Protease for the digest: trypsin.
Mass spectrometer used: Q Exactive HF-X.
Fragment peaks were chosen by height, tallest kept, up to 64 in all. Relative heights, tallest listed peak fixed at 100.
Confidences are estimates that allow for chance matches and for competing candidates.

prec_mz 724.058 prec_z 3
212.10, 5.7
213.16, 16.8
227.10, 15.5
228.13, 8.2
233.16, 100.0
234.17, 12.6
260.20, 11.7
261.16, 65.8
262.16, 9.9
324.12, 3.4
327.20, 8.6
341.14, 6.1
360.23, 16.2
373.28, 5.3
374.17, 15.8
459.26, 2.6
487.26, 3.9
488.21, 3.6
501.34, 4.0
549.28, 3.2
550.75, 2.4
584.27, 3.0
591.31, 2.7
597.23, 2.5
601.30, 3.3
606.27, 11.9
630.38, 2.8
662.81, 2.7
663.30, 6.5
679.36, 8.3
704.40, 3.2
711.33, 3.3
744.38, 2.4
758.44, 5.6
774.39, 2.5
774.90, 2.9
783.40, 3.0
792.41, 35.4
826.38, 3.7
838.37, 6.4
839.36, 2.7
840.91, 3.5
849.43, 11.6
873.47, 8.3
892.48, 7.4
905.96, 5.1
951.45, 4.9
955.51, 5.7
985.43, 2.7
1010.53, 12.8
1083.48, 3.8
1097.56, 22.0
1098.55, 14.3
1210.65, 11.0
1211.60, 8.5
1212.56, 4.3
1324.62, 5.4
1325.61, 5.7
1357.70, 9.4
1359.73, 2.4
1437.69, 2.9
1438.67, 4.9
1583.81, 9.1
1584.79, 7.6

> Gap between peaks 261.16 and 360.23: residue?
With a residue mass of 99.07, valine (V) matches the gap of 99.07.

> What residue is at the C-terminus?
Lysine (K)

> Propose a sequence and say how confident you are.
FIVLNPEFLSHDQEQLIK
Chance of being right: 99%

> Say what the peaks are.
  213.16 internal-IV
  260.20 y2
  261.16 b2
  360.23 b3
  373.28 y3
  374.17 internal-PEF
  501.34 y4
  549.28 y9²⁺
  630.38 y5
  679.36 y11²⁺
  758.44 y6
  783.40 y13-H2O²⁺
  792.41 y13²⁺
  840.91 y14-NH3²⁺
  849.43 y14²⁺
  873.47 y7
  905.96 y15²⁺
  955.51 y16²⁺
  1010.53 y8
  1097.56 y9
  1210.65 y10
  1357.70 y11
  1583.81 y13